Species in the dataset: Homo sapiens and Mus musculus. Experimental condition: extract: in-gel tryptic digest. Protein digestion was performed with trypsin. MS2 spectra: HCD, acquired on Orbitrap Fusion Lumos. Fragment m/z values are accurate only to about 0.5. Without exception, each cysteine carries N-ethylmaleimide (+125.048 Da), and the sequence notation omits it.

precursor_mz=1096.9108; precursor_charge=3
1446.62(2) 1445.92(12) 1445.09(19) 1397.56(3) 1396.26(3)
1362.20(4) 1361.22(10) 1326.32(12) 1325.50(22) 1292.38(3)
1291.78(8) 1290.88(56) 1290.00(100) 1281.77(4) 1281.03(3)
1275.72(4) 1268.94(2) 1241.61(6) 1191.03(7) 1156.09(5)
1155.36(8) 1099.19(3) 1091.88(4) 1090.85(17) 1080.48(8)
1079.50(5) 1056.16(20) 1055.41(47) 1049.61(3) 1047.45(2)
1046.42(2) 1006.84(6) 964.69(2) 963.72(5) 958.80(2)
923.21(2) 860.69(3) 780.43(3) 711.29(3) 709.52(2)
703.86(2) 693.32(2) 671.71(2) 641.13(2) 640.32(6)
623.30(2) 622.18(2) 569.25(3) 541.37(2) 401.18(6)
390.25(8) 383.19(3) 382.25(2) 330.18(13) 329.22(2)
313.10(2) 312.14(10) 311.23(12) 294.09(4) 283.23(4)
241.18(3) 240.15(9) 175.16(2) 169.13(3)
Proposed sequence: [Acetyl]-ESAAPAAAPTAEAPPPSVVTRPEPQALPSPAIR
Match confidence: leaning, 70%
Not ruled out: none in contention
Peak annotations: 175.16 is y1, 330.18 is b3, 383.19 is b4-H2O, 401.18 is b4, 569.25 is b6, 693.32 is b8-H2O, 703.86 is y20^3, 711.29 is b8, 1006.84 is y19^2, 1049.61 is y10, 1055.41 is y20^2, 1090.85 is y21^2, 1155.36 is y22^2, 1275.72 is y12, 1290.00 is y25^2, 1325.50 is y26^2 or b27^2, 1361.22 is y27^2, 1396.26 is y28^2, 1445.09 is y29^2